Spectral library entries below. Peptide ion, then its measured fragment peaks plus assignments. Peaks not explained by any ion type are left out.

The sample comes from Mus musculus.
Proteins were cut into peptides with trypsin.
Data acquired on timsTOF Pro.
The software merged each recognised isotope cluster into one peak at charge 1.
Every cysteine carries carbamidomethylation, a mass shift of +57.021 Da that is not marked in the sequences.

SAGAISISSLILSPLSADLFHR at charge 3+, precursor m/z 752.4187
<201.123, 2> [internal IS]
<216.097, 6> [b3+]
<269.122, 1> [b4-H2O+]
<287.132, 16> [b4+]
<288.155, 4> [internal SIS]
<312.176, 3> [y2+]
<372.224, 4> [a5+]
<375.184, 3> [internal SISS]
<382.210, 3> [b5-H2O+]
<400.217, 7> [b5+]
<401.236, 13> [internal ISIS]
<459.246, 8> [y3+]
<469.239, 9> [b6-H2O+]
<487.247, 5> [b6+]
<555.307, 3> [y4-NH3+]
<571.801, 8> [y10++]
<572.329, 26> [y4+]
<600.335, 4> [b7+]
<741.432, 3> [y13++]
<756.390, 3> [b9-H2O+]
<758.393, 14> [y6+]
<774.401, 3> [b9+]
<845.427, 36> [y7+]
<859.484, 2> [a10+]
<869.471, 10> [b10-H2O+]
<887.485, 4> [b10+]
<958.511, 12> [y8+]
<982.560, 2> [b11-H2O+]
<1000.568, 4> [b11+]
<1038.546, 3> [y9-NH3+]
<1055.564, 100> [y9+]
<1124.595, 2> [y10-H2O+]
<1142.597, 54> [y10+]
<1255.680, 38> [y11+]
<1368.765, 7> [y12+]
<1369.769, 8> [y12+ M+1]
<1568.888, 5> [b17+]
<1655.914, 10> [y15+]
<1768.994, 5> [y16+]
<1856.036, 10> [y17+]
<1951.103, 2> [y18-H2O+]
<2097.164, 3> [y20+]
How sure: 99%

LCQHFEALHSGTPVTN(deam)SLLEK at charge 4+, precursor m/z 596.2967
<389.237, 9> [y3+]
<403.217, 9> [y7++]
<461.217, 20> [b12+++]
<539.232, 28> [b4+]
<640.800, 15> [b11++]
<686.305, 19> [b5+]
<691.317, 39> [b12++]
<704.383, 30> [y6+]
<789.372, 12> [b14++]
<805.432, 100> [y7+]
<815.350, 7> [b6+]
<831.401, 12> [b15-NH3++]
<904.489, 11> [y8+]
<931.920, 5> [b17-H2O++]
<983.537, 13> [y9-H2O+]
<999.491, 6> [b8+]
<1085.578, 7> [y10-NH3+]
<1363.620, 83> [b12-H2O+]
How sure: 90%

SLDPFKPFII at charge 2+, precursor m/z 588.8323
<316.148, 56> [b3+]
<358.210, 48> [internal PFI]
<374.226, 23> [y6-NH3++]
<488.249, 12> [internal DPFK]
<488.777, 17> [y8++]
<560.276, 18> [b5+]
<617.394, 36> [y5+]
<730.428, 92> [internal PFKPFI]
<861.527, 88> [y7+]
<932.485, 100> [b8+]
<976.559, 34> [y8+]
<1045.579, 10> [b9+]
How sure: 95%